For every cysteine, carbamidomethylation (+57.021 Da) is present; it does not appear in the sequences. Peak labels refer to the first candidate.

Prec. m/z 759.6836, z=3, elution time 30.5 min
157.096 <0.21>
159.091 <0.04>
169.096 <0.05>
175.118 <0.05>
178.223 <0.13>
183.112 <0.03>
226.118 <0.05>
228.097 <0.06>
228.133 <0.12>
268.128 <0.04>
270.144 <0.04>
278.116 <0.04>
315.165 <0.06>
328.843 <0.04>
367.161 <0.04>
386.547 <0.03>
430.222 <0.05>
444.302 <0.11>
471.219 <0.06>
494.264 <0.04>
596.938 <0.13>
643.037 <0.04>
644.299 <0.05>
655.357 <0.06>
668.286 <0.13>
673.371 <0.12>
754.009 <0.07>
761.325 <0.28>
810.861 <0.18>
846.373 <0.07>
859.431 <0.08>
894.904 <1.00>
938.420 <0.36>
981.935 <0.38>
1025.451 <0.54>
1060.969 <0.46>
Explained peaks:
894.904,y15(2+)
1025.451,y18(2+)
1060.969,y19(2+)
981.935,y17(2+)
938.420,y16(2+)
761.325,y12(2+)
157.096,b2
810.861,y13(2+)
668.286,y11(2+)
673.371,y5
228.133,b3
444.302,y3
859.431,y7
846.373,y14(2+)
754.009,precursor-NH3(3+)
471.219,b6-H2O
315.165,b4
655.357,y5-H2O
175.118,y1
430.222,y7(2+)
169.096,int. PA
159.091,immonium W
Suggested sequence: GVASSSPAVWCNSDADNDRLR
Confidence: 0.99
Next best: none found
Modified residues: only the fixed ones
Elemental formula: C92H145N31O35S
Calculated mass: 2276.0240 Da
Explained intensity: 85%
Backbone bonds with an ion: 13 of 20
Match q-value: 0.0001
Protein: Tripeptidyl-peptidase B Serine peptidase MEROPS family S33 (MSMEI_4195, I7G4U3)
Observed mass: 2276.029 Da
Order not fixed by the main ion series: G1-V2, C11-D14, A15-D16, N17-D18, R19-L20

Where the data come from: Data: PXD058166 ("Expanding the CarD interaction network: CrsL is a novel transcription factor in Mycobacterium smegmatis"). Sample organism: Mycolicibacterium smegmatis. The sample: material: cells; genotype: ApeB-FLAG; treatment: anhydrotetracycline induction; dose: 10 ng/mL anhydrotetracycline; time: stationary phase (24 h); medium: Middlebrook 7H9 with 0.2% glycerol and 0.05% Tween 80; extract: anti-FLAG immunoprecipitation eluate. Protease for the digest: trypsin. Mass spectrometer: Orbitrap Fusion Lumos. Fragmentation method: HCD.